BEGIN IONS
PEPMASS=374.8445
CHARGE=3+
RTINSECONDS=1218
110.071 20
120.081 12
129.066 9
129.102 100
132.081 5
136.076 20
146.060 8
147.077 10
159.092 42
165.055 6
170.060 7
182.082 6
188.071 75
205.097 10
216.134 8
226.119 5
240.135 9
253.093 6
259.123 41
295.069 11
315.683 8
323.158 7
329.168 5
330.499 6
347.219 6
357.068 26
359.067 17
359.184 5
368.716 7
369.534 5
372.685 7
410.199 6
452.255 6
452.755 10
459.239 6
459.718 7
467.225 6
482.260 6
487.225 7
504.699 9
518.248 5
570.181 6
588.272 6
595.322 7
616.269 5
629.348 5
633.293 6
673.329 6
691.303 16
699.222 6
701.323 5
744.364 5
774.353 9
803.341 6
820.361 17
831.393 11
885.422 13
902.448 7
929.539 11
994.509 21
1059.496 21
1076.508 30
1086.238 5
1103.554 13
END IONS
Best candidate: SSKEERNSW, 99%
Formula: C46H71N15O18
Monoisotopic mass: 1121.5102 Da
Mass error: +1.4 ppm
Intensity explained: 14%
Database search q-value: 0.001
Source protein: A-kinase anchor protein 13 (AKAP13, Q12802)
Residues: 2316-2324
Order taken from the database: S2-K3, E4-R6
Fragment matches: 147.077 = a2, 159.092 = Imm-W, 205.097 = y1, 359.184 = b6(2+), 459.718 = b8(2+), 518.248 = y8(2+), 803.341 = y6-NH3, 820.361 = y6, 831.393 = b7

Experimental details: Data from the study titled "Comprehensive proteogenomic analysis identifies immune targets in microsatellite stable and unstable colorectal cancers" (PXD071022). Organism(s): Homo sapiens. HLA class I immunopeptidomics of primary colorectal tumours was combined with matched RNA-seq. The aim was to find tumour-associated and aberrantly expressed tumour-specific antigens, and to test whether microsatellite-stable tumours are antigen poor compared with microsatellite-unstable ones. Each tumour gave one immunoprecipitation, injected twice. Sample conditions: material: primary tumor tissue (colon); clinical group: colorectal adenocarcinoma; extract: HLA class I peptides (W6/32 immunoprecipitation). The peptides went into the measurement without being digested by a protease. Measurements were performed with Orbitrap Ascend as the instrument.